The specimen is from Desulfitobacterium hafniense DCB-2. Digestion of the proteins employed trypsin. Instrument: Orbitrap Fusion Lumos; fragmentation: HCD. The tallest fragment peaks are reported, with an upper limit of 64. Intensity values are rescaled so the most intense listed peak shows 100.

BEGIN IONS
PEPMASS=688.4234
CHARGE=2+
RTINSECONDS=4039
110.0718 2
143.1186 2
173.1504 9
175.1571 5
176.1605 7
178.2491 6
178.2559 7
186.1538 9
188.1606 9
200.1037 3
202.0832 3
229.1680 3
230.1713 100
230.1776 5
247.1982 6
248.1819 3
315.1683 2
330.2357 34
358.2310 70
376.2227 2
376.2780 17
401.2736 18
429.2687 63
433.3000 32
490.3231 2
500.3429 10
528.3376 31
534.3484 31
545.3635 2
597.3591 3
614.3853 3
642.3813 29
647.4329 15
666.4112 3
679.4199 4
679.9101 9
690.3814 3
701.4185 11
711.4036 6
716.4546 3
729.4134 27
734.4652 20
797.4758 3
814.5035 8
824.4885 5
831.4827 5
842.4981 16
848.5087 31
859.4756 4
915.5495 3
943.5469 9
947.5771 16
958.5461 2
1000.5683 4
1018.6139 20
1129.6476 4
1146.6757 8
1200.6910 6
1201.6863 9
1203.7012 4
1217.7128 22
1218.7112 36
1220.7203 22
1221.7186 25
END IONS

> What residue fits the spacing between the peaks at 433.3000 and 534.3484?
It works out to 101.0484, which fits threonine (T) (residue mass 101.0477).

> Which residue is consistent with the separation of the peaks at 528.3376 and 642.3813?
Peak-to-peak difference 114.0437; matches asparagine (N), residue mass 114.0429.

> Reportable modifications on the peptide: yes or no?
The answer is yes: a TMT 6/10/11-plex tag on the N-terminus and a TMT 6/10/11-plex tag on K9.

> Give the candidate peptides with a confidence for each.
[TMT6plex]-QAVNSLTGK[TMT6plex]
Conf.: almost certain, 99%

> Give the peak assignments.
230.1713 = tag ion; 358.2310 = b1; 429.2687 = b2; 330.2357 = a1; 433.3000 = y2; 848.5087 = y6; 534.3484 = y3; 528.3376 = b3; 642.3813 = b4; 729.4134 = b5; 734.4652 = y5; 1018.6139 = y8; 401.2736 = a2; 376.2780 = y1; 842.4981 = b6; 947.5771 = y7; 647.4329 = y4; 701.4185 = a5; 500.3429 = a3; 679.9101 = prec-NH3++; 943.5469 = b7; 814.5035 = a6; 711.4036 = b5-H2O; 831.4827 = y6-NH3; 824.4885 = b6-H2O; 679.4199 = prec-H2O++; 1000.5683 = b8; 614.3853 = a4; 716.4546 = y5-H2O; 202.0832 = NS internal; 915.5495 = a7; 315.1683 = NSL internal

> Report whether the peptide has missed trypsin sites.
No site was missed.

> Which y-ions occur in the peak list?
y1, y2, y3, y4, y5, y6, y7 and y8.

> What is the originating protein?
ABC transporter substrate-binding protein (Dhaf_4553, B8FWQ6), residues 210 to 218.

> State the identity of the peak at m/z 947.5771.
That peak, m/z 947.5771, is y7: the last 7 residues (VNSLTGK), charge 1+.